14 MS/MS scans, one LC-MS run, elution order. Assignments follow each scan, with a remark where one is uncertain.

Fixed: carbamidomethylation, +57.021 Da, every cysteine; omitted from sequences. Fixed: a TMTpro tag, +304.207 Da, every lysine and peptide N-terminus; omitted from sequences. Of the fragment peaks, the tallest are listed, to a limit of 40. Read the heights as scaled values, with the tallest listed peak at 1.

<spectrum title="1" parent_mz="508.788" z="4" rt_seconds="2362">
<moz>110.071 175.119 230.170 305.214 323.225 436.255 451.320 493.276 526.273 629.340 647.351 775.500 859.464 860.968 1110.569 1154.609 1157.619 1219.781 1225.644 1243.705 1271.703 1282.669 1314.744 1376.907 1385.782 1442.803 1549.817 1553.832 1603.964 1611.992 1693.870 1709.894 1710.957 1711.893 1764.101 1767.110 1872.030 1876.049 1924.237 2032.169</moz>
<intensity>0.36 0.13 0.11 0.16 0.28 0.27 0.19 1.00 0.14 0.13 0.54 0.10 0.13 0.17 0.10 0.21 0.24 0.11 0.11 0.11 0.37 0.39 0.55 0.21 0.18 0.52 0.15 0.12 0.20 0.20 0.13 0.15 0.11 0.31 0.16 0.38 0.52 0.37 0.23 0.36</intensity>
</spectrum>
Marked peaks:
493.28 b2
1314.74 y10
647.35 b4
1442.80 y12
436.26 b1
451.32 y1
1385.78 y11
305.21 cleaved tag
629.34 b4-H2O
1243.71 y9
775.50 y4
Plausible peptides:
#1 MGPGAAS[Dehydrated]GGERPNLK | 45%
#2 MGPGAASGGE[Dehydrated]RPNLK | 40%
Positional isomers that this scan does not fully resolve.

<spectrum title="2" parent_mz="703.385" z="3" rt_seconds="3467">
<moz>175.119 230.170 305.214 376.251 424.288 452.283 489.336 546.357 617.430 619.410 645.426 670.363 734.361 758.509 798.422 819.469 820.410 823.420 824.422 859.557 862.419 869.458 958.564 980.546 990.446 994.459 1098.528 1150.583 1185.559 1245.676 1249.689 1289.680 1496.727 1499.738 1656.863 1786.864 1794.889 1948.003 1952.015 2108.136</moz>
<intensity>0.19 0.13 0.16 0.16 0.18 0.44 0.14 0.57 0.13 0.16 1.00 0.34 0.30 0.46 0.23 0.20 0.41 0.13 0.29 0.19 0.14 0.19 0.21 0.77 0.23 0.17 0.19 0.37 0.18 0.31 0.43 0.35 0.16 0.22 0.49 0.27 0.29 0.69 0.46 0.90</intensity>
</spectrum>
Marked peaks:
2108.14 p
1656.86 y13
452.28 b1
1150.58 b8
1289.68 y9
958.56 y6
819.47 b5
424.29 a1
305.21 cleaved tag
619.41 y3
Plausible peptides:
#1 FPAAQPPDPNQPAK + a sodium ion in place of a proton (+21.982 Da) (site open) | 35%

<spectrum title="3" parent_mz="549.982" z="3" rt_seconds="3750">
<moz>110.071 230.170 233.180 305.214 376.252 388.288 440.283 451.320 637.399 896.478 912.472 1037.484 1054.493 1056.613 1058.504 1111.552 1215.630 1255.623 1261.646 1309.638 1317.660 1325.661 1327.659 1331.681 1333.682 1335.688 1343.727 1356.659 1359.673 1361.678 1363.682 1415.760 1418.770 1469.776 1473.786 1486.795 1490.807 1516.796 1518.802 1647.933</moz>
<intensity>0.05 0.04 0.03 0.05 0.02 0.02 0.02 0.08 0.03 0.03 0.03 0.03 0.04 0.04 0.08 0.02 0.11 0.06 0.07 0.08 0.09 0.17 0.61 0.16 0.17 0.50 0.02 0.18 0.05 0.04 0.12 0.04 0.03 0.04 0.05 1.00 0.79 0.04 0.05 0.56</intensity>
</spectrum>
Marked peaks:
1647.93 p
451.32 y1
305.21 cleaved tag
912.47 b6
637.40 y2
376.25 b1
Plausible peptides:
#1 ASENAIVWK and a sodium ion in place of a proton (+21.982 Da), position not fixed by the fragments | 35%

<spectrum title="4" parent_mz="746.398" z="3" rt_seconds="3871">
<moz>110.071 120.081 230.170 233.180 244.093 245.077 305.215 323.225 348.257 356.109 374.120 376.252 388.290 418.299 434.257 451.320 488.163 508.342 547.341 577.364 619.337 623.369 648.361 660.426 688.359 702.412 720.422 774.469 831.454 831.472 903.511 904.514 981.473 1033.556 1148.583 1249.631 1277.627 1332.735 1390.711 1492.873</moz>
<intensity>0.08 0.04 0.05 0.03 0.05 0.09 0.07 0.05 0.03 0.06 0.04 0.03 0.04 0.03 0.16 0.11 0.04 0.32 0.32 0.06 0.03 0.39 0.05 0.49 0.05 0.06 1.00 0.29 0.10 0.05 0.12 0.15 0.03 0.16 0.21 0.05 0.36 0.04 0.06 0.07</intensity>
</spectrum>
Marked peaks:
720.42 y4
660.43 b3
623.37 y3
547.34 b2
508.34 y2
774.47 b4
434.26 b1
903.51 b5
451.32 y1
831.45 y5-NH3
245.08 int ED
305.22 cleaved tag
702.41 y4-H2O
356.11 int EED-H2O
244.09 int NE
374.12 int EED
488.16 int NEED
Plausible peptides:
#1 EILNEEDEIQPN[Deamidated]GK | 99%

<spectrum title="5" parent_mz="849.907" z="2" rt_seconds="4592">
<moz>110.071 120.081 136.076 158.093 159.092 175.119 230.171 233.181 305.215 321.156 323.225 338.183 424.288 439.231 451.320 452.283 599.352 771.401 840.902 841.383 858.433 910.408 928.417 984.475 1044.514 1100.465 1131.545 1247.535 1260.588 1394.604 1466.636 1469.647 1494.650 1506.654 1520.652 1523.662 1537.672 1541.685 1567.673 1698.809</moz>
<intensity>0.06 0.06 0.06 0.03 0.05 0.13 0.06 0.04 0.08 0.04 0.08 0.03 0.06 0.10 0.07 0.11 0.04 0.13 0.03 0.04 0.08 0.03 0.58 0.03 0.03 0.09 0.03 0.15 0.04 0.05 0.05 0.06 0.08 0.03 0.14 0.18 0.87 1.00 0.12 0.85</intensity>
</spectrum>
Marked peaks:
1698.81 p
928.42 y7
1247.54 y10
771.40 b4
175.12 y1
452.28 b1
439.23 y3
1100.47 y9
858.43 b5
305.22 cleaved tag
120.08 imm F
424.29 a1
136.08 imm Y
159.09 imm W
841.38 y6
1260.59 b8
599.35 b2
321.16 y2-NH3
840.90 p-H2O++
158.09 y1-NH3
1044.51 b6
1131.55 b7
910.41 y7-H2O
338.18 y2
Plausible peptides:
#1 FFGN[Deamidated]SWSETYR | 99%

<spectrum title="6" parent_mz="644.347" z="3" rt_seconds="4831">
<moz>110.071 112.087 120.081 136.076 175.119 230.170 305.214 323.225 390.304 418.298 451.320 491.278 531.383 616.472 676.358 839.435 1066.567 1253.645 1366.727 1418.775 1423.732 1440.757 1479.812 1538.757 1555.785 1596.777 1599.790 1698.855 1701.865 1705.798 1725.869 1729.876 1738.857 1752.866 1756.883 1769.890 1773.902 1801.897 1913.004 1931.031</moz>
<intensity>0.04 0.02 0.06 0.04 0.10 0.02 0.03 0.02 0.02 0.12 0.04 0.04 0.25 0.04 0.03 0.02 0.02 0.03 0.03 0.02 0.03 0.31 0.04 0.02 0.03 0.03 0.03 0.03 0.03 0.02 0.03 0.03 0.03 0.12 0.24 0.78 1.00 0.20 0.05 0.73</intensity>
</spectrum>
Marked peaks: no assignments
Plausible peptides: unassigned

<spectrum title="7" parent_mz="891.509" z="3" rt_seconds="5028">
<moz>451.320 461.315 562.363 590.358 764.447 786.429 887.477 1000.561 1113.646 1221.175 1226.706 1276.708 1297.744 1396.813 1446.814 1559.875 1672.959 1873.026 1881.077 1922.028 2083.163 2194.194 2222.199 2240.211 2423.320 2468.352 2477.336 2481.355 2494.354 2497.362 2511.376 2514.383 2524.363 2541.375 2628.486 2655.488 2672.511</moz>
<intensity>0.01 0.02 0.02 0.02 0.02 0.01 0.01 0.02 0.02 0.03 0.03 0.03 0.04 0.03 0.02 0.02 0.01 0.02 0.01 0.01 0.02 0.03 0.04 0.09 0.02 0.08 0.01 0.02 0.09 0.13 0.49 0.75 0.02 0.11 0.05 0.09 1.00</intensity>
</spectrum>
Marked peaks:
2672.51 p
2222.20 b17
1297.74 b9
1226.71 b8
1396.81 b10
2194.19 y17-H2O
1276.71 y8
2083.16 y16
1446.81 y10
1873.03 y14
1559.88 b11
590.36 b2
1000.56 y6
461.32 b1
1113.65 y7
562.36 a2
887.48 y5
786.43 y4
1672.96 b12
451.32 y1
Plausible peptides:
#1 REPLPSLEAVYLITPSEK + a sodium ion in place of a proton (+21.982 Da) (site open) | 40%

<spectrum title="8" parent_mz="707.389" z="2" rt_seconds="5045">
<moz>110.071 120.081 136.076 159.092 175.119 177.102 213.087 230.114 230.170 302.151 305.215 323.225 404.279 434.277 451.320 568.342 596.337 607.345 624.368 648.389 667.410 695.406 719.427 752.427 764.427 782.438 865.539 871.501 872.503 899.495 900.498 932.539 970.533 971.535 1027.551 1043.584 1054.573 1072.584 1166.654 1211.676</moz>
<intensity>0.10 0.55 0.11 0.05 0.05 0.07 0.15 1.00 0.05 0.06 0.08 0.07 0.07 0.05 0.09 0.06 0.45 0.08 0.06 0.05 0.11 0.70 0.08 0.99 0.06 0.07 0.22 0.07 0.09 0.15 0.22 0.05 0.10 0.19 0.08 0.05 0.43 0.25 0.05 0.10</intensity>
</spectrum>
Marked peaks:
230.11 y2
752.43 b4
695.41 b3
120.08 imm F
596.34 b2
213.09 y2-NH3
899.50 b5
667.41 a3
136.08 imm Y
970.53 b6
305.22 cleaved tag
871.50 a5
568.34 a2
1166.65 b8-H2O
Plausible peptides:
#1 QYVGFATLPN | 99%

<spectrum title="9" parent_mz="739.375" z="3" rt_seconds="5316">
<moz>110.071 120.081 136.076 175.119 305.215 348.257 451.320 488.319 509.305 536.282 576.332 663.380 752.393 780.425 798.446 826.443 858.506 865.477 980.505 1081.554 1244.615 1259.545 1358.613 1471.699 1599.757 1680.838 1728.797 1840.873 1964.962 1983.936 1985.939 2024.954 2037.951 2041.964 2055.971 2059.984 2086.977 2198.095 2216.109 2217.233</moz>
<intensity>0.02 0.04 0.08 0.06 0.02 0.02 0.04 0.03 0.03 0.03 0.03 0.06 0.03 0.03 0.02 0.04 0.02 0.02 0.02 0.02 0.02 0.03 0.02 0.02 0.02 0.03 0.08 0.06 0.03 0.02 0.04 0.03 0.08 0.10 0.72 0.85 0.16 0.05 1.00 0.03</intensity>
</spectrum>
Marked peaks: no assignments
Plausible peptides: unidentified

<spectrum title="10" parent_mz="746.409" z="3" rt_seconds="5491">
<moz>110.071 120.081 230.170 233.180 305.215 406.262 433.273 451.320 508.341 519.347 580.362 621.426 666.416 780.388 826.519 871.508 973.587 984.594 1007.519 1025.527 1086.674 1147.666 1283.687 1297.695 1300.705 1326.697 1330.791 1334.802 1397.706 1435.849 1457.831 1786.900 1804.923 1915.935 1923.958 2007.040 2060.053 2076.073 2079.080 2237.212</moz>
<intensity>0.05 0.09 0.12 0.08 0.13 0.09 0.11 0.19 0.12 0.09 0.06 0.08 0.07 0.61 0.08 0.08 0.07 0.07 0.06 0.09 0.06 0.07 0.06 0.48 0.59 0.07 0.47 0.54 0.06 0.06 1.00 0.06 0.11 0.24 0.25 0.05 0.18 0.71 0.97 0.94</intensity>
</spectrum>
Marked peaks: no assignments
Plausible peptides: unassigned

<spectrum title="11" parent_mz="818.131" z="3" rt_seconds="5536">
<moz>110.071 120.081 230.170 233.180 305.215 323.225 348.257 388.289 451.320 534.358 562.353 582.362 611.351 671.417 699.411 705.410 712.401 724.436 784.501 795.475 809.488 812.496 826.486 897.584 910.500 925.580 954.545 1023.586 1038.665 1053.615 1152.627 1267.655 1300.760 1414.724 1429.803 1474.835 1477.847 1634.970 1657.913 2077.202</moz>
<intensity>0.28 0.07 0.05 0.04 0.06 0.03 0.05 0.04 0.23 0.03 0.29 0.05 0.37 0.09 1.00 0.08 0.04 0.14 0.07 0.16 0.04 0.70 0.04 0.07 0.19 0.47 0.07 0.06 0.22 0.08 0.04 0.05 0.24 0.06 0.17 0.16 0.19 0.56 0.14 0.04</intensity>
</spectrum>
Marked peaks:
699.41 b4
812.50 b5
925.58 b6
611.35 y2
562.35 b3
110.07 imm H
1300.76 b9
451.32 y1
1038.67 b7
910.50 y5
1429.80 b10
795.48 y4
724.44 y3
1657.91 b12
671.42 a4
897.58 a6
120.08 imm F
784.50 a5
305.22 cleaved tag
1414.72 y9
1023.59 y6
1267.66 y8
1152.63 y7
534.36 a3
Plausible peptides:
#1 SGLHIIIFDEIDAICK | 99%

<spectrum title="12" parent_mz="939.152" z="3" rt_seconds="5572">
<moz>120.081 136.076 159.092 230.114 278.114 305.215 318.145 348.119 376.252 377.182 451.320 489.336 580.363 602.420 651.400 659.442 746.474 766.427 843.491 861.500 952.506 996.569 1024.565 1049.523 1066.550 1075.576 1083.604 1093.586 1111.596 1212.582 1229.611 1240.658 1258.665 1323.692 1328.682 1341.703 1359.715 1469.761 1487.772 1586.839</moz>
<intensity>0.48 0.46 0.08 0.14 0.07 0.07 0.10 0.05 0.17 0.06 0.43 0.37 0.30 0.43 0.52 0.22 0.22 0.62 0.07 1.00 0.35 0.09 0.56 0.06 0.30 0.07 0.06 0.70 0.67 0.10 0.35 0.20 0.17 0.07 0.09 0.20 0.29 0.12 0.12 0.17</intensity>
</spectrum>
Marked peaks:
861.50 b6
1093.59 b8-H2O
1111.60 b8
766.43 y4
1024.57 b7
651.40 y3
120.08 imm F
136.08 imm Y
451.32 y1
602.42 b3
489.34 b2
952.51 y5
1229.61 y7
580.36 y2
1066.55 y6
1359.72 b10
659.44 b4
746.47 b5
1341.70 b10-H2O
1240.66 b9-H2O
1586.84 b12
376.25 b1
1258.67 b9
230.11 int TQ
1487.77 b11
1469.76 b11-H2O
1212.58 y7-NH3
1328.68 y8
996.57 a7
159.09 imm W
843.49 b6-H2O
278.11 int YN
305.22 cleaved tag
1049.52 y6-NH3
1083.60 a8
377.18 int FTQ
Plausible peptides:
#1 AILGSDYSFTQVYNWDAEK | 99%

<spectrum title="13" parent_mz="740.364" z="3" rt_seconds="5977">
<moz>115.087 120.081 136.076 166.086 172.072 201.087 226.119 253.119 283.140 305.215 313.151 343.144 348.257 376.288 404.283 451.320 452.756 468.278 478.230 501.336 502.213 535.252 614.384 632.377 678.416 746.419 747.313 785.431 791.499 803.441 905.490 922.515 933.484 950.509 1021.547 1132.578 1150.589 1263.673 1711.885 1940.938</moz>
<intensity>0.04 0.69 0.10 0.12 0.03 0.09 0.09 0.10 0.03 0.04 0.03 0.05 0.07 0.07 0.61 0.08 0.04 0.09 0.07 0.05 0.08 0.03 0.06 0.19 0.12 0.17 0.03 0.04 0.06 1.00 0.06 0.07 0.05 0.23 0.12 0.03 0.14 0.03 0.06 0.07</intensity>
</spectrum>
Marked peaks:
803.44 b5
120.08 imm F
404.28 b1
950.51 b6
632.38 b3
746.42 b4
1150.59 b8
1021.55 b7
166.09 y1
136.08 imm Y
253.12 y2
226.12 int PQ
201.09 int AE
922.52 a6
376.29 a1
478.23 y4
343.14 int PMN
501.34 b2
933.48 b6-NH3
305.22 cleaved tag
785.43 b5-H2O
1132.58 b8-H2O
172.07 int NG
1263.67 b9
313.15 int PQS
535.25 y5
283.14 int GPQ
Plausible peptides:
#1 VPMNGFAELYGSNGPQSF | 99%

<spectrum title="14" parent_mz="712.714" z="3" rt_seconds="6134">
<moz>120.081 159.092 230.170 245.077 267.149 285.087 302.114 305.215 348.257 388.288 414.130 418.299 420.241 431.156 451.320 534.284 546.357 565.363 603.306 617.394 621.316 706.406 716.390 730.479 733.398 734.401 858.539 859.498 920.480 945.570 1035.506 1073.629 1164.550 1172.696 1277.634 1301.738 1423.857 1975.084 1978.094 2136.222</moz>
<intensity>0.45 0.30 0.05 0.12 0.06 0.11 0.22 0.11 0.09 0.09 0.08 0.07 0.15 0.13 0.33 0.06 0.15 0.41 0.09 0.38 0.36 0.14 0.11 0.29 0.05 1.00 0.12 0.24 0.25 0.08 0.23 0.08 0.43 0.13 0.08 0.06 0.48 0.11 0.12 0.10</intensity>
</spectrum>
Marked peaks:
734.40 b4
120.08 imm F
1164.55 b7
565.36 y2
621.32 b3
451.32 y1
159.09 imm W
920.48 b5
859.50 y4
1035.51 b6
302.11 int WD
420.24 b1
706.41 a4
431.16 int WDE
245.08 int DE
716.39 b4-H2O
305.22 cleaved tag
603.31 b3-H2O
1277.63 b8
534.28 b2
Plausible peptides:
#1 N[Deamidated]NSIWDELFFNK | 98%

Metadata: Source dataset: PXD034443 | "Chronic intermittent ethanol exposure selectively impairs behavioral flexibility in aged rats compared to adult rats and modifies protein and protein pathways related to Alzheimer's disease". Sample from Rattus norvegicus. Conditions of this sample: material: hippocampus; time: aged (70 weeks old at start); tmt mix: ethanol gavage and water gavage rats; fraction: 7. The proteins underwent trypsin digestion. The peptides were measured on Q Exactive HF.